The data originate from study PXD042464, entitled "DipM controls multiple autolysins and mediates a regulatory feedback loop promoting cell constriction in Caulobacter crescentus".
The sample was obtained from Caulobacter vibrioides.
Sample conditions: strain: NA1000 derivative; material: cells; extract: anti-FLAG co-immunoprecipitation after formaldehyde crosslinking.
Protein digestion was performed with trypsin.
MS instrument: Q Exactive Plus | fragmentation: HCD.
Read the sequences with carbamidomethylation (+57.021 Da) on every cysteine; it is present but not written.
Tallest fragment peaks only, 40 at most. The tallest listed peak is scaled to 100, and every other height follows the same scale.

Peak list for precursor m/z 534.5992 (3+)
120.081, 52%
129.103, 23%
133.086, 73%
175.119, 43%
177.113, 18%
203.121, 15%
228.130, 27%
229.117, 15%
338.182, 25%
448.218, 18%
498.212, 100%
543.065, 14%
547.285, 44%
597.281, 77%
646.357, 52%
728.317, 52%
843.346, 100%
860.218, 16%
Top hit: FGKDVVIDMVCYR (confident, 99%)
Elemental formula: C71H112N18O20S2; Share of listed intensity explained: 76%; Protein match: 2-oxoglutarate dehydrogenase E1 component (sucA, A0A0H3C4B5); Residues: 483-495; Species: Caulobacter vibrioides; Precursor neutral mass: 1600.776 Da
Peaks accounted for: 843.346 (y6), 498.212 (y3), 597.281 (y4), 728.317 (y5), 120.081 (imm. F), 646.357 (b6), 547.285 (b5), 175.119 (y1), 338.182 (y2), 448.218 (b4), 229.117 (internal-ID)